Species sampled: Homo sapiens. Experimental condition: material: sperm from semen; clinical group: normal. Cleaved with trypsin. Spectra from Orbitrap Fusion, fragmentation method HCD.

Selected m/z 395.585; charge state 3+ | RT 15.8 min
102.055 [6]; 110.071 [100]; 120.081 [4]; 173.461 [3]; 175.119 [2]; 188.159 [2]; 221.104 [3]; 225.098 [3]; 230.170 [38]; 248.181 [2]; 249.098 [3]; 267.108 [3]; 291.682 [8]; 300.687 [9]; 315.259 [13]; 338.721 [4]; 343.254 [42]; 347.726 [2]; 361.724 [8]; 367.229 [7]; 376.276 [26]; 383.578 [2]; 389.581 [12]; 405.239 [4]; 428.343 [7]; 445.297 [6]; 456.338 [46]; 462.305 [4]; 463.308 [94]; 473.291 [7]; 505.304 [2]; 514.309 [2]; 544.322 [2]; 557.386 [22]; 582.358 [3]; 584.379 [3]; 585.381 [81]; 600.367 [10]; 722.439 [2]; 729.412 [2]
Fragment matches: none made
Peptide candidates: no confident match
Neutral mass: 1183.733 Da